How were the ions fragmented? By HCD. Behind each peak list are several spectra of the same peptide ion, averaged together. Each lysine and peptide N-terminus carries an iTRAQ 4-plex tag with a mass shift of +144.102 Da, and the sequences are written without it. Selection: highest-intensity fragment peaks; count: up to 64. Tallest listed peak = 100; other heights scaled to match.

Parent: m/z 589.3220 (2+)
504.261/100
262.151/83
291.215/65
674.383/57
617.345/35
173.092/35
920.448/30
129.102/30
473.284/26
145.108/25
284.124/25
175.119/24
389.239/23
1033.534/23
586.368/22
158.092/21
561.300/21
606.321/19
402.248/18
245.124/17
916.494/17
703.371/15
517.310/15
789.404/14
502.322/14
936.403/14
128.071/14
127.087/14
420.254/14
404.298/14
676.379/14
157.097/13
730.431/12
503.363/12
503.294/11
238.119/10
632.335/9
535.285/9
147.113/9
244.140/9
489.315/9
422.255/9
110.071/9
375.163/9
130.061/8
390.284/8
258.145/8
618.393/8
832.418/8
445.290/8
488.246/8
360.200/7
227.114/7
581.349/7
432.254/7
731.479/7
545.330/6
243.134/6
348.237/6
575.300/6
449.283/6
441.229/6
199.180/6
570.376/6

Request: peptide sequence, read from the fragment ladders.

The precursor at m/z 589.3220 with charge 2+ has a neutral mass of 1176.629 Da.

y ions: C-terminus first, starting mass water plus a proton (19.018):
y1 175.119: +156.101 = R
y2 262.151: +87.032 = S
y ion 561.300: +299.149 = a gap that may be L/I + W (this step gives no order)
y ion 674.383: +113.083 = L/I
y ion 789.404: +115.021 = D
y ion 920.448: +131.044 = M
Subtracting the last y ion from MH+: 257.19 = L/I with the terminal +144.10

From a start of one proton (1.007), the b ions read from the N-terminal end:
b ion 504.261: +503.254 = a gap of unknown composition
b ion 617.345: +113.084 = L/I
b ion 730.431: +113.086 = L/I
b ion 916.494: +186.063 = a gap that may be W, or A + D, or E + G (this step gives no order)
Step from the final b ion to the whole peptide (MH+ - H2O): 243.13 = a gap that may be R + S (this step gives no order)

So far the sequence reads LMDLL[gap 186.063]SR, with masses in place of the unread parts. Read L as L or I.

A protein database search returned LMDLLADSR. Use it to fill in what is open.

AD weighs 186.064, for the gap of 186.063.
Peptide mass: 1176.629 Da (calculated).

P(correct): 99%
Identified fragments: 504.261 is b3; 262.151 is y2; 674.383 is y6; 617.345 is b4; 920.448 is y8; 145.108 is cleaved tag; 175.119 is y1; 158.092 is y1-NH3; 561.300 is y5; 245.124 is y2-NH3; 916.494 is b7; 789.404 is y7; 730.431 is b5; 244.140 is y2-H2O